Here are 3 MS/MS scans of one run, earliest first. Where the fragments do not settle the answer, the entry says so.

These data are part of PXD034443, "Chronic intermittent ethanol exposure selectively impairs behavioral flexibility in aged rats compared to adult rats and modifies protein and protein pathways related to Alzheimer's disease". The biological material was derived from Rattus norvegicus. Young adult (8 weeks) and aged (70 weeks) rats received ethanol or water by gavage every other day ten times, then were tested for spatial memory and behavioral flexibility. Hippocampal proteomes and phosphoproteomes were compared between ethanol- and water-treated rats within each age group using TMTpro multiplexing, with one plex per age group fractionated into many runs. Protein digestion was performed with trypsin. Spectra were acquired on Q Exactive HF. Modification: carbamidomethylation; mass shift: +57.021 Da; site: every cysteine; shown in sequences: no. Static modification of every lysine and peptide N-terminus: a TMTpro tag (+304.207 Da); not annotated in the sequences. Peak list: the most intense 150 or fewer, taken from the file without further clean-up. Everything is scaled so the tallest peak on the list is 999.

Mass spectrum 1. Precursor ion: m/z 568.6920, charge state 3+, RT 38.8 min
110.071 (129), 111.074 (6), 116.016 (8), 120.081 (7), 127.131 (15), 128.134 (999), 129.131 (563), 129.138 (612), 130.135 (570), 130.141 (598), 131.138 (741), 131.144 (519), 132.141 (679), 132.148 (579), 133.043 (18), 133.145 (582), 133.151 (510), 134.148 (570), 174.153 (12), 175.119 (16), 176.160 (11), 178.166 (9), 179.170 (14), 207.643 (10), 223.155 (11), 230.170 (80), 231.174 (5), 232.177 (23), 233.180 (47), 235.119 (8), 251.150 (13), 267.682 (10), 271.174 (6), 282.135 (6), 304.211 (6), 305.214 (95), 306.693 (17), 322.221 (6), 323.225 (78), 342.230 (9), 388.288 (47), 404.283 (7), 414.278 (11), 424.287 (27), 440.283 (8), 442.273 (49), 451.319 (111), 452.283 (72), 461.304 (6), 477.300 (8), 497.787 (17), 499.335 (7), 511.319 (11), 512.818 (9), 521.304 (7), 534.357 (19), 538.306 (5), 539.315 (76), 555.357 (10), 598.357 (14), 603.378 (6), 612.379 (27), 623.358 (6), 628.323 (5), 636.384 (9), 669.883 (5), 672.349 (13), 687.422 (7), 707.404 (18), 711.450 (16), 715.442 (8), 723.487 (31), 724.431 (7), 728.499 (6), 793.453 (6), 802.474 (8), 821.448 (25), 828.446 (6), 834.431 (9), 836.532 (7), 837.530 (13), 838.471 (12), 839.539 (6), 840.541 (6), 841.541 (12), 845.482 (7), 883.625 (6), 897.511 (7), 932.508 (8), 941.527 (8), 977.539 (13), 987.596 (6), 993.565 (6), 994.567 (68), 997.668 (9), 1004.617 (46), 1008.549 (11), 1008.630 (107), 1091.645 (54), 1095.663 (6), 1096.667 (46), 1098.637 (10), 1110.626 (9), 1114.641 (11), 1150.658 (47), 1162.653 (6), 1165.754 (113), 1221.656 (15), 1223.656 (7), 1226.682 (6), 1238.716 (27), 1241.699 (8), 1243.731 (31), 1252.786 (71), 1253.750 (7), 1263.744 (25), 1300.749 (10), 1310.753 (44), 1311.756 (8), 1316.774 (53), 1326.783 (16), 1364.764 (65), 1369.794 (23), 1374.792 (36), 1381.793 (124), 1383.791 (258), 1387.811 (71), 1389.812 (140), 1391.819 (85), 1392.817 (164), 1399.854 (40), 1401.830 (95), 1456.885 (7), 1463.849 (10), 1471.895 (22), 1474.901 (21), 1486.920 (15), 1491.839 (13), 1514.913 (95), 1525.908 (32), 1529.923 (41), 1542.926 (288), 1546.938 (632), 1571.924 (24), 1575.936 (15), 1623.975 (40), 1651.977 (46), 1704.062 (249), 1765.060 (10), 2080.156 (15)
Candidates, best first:
1. FSPANKK | 60%
Fragment matches:
* 451.319 = y1
* 883.625 = y2
* 997.668 = y3
* 499.335 = y3++
* 1165.754 = y5
* 1252.786 = y6
* 452.283 = b1
* 539.315 = b2
* 707.404 = b4
* 821.448 = b5
* 1253.750 = b6
* 521.304 = b2-H2O
* 424.287 = a1
* 511.319 = a2
* 793.453 = a5
* 1704.062 = p
* 120.081 = immonium F
* 305.214 = tag ion
* 127.131 = reporter
* 128.134 = reporter
* 129.131 = reporter
* 129.138 = reporter
* 130.135 = reporter
* 130.141 = reporter
* 131.138 = reporter
* 131.144 = reporter
* 132.141 = reporter
* 132.148 = reporter
* 133.145 = reporter
* 133.151 = reporter
* 134.148 = reporter

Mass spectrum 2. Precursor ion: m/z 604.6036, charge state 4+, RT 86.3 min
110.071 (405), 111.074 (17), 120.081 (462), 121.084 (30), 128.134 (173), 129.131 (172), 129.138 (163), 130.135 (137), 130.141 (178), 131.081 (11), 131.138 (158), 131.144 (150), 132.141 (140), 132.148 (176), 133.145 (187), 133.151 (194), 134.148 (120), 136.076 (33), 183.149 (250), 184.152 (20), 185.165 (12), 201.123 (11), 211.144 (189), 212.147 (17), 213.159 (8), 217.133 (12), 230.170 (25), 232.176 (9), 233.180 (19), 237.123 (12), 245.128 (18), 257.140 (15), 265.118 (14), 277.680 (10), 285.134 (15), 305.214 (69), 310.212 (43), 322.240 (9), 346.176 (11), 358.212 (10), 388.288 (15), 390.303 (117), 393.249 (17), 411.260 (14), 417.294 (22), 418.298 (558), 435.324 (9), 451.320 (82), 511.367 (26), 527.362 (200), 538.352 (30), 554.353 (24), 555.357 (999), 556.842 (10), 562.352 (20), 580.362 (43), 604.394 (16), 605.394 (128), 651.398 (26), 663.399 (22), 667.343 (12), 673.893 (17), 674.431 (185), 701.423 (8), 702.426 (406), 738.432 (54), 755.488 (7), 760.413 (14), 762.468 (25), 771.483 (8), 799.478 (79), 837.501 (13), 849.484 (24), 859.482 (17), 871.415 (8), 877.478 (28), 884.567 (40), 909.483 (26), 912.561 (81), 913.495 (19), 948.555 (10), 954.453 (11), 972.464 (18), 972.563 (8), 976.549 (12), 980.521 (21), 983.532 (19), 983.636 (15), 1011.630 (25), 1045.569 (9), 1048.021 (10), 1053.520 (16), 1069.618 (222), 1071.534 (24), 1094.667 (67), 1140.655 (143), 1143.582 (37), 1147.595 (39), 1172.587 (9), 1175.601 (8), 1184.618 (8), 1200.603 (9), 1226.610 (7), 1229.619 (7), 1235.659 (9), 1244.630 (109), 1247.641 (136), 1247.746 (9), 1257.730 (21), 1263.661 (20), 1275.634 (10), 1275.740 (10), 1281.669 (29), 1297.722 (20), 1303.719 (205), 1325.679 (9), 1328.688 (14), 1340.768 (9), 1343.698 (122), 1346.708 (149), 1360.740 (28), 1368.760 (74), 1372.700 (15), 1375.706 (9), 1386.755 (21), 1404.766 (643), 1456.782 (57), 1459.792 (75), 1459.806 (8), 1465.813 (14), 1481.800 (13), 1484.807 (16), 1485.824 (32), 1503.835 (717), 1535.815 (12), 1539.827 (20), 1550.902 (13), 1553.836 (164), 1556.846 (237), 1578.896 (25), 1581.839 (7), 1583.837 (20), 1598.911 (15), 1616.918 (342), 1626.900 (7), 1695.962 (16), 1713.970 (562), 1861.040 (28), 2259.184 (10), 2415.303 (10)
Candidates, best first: no confident match

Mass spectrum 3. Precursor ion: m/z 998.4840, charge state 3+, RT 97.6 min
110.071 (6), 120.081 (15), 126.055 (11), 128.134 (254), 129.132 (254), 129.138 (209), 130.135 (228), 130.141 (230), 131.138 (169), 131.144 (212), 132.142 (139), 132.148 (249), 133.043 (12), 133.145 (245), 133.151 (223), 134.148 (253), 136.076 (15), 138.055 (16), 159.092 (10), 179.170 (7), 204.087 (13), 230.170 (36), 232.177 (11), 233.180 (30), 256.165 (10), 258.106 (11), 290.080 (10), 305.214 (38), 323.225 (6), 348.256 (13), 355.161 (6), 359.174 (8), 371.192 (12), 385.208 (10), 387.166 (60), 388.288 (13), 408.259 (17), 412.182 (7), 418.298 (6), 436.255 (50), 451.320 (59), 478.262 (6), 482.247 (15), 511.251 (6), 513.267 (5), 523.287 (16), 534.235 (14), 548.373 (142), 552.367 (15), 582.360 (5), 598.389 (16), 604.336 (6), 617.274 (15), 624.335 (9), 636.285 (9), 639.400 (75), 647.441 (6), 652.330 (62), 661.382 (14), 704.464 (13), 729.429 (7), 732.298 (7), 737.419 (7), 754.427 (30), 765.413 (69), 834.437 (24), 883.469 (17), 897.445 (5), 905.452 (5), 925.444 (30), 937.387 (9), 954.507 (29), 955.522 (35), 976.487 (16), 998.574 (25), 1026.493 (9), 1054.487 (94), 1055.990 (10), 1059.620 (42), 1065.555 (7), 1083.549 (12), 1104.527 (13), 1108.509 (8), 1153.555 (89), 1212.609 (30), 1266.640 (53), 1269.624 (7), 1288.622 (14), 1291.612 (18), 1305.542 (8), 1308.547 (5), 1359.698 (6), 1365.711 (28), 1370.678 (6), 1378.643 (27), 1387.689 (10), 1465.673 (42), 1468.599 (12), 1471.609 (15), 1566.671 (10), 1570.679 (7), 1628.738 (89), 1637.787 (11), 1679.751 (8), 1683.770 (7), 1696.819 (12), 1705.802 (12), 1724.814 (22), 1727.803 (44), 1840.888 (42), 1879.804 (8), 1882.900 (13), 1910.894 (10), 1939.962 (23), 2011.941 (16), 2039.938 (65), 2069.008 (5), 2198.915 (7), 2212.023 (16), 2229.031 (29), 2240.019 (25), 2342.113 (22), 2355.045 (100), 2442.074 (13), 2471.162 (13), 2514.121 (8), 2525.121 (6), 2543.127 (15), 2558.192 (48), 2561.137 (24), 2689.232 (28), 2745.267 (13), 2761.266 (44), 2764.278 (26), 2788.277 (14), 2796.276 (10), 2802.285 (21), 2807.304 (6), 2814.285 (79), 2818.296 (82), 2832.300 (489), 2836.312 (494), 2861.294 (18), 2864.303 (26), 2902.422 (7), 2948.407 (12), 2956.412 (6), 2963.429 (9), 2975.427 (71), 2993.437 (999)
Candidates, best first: unknown